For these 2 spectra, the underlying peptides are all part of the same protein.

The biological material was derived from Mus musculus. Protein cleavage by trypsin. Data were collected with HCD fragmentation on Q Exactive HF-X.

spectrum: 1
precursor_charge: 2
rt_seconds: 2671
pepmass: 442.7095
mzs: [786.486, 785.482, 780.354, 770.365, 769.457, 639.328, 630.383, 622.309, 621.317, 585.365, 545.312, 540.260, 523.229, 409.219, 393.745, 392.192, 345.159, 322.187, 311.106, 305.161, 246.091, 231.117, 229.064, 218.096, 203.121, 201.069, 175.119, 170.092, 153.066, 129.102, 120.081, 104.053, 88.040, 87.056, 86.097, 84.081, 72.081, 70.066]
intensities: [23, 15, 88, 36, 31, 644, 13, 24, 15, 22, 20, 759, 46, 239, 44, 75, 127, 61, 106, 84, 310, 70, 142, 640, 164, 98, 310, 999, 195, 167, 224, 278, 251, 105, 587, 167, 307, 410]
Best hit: NMVMSFR, probability 99%
Peak labels:
- 175.119: y1 +R
- 322.187: y2 +F
- 409.219: y3 +S
- 540.260: y4 +M
- 639.328: y5 +V
- 770.365: y6 +M
- 246.091: b2 +NM
- 345.159: b3 +V
- 305.161: y2-NH3
- 392.192: y3-NH3
- 523.229: y4-NH3
- 621.317: y5-H2O
- 229.064: b2-NH3
- 87.056: a1
- 218.096: a2
- 203.121: int. MV-CO
- 231.117: int. MV
- 72.081: Imm-V
- 104.053: Imm-M
- 120.081: Imm-F

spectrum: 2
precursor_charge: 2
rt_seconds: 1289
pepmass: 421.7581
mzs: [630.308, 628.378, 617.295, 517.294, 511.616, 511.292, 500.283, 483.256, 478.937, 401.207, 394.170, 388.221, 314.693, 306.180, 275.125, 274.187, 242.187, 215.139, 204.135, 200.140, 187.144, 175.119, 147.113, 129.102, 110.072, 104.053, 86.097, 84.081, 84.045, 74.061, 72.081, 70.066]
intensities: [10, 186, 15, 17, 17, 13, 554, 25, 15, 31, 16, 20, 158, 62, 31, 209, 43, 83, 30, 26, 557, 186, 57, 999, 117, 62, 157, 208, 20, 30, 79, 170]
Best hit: TLKPEVR, probability 95%
Peak labels:
- 175.119: y1 +R
- 274.187: y2 +V
- 500.283: y4 +PE
- 628.378: y5 +K
- 314.693: y5 2+
- 215.139: b2 +TL
- 483.256: y4-NH3
- 306.180: y5-NH3 2+
- 74.061: a1
- 187.144: a2
- 242.187: int. LK
- 70.066: Imm-P
- 72.081: Imm-V
- 84.045: Imm-E-H2O
- 84.081: Imm-K-NH3
- 86.097: Imm-L/I

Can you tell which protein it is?
E3 SUMO-protein ligase PIAS4 (Pias4, Q9JM05).

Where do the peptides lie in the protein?
NMVMSFR (10-16), TLKPEVR (119-125).

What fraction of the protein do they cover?
The peptides include 14 of the 507 residues of the protein (3%).